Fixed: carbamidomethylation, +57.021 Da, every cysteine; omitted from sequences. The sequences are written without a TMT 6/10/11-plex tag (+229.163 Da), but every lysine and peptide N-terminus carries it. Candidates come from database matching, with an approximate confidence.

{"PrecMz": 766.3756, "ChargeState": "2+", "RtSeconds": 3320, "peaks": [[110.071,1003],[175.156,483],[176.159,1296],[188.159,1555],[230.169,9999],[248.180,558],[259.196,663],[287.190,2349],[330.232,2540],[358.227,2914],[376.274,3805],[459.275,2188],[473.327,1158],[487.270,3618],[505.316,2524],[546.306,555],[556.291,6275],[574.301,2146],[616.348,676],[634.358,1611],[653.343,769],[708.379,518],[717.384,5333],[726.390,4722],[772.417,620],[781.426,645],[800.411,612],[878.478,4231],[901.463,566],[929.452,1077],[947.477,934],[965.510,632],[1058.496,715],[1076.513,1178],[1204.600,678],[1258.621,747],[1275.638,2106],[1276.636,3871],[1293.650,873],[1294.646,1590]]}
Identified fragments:
y1 +K: 376.27
y2 +E: 505.32
y3 +E: 634.36
y4 +F: 781.43
y5 +P: 878.48
b1 +G: 287.19
b2 +A: 358.23
b3 +E: 487.27
y3-H2O: 616.35
b4-H3PO4: 556.29
b5-H3PO4: 653.34
b6-H3PO4: 800.41
b7-H3PO4: 929.45
b8-H3PO4: 1058.50
a1: 259.20
a2: 330.23
a3: 459.28
precursor-H3PO4²⁺: 717.38
intact tag: 230.17
Interpretation: GAES[Phospho]PFEEK (confident)
Mods: phosphorylation on S4
Calculated monoisotopic mass: 1530.7373 Da
Precursor mass error: -0.4 ppm
Explained intensity: 65%
Organism: Homo sapiens
Order not shown by the fragments: none

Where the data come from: Sample: Homo sapiens. The sample: strain: KKU-213; material: biliary tract cancer cells; extract: IMAC phosphopeptide enrichment. Proteins were digested with trypsin. For these measurements the instrument was Q Exactive.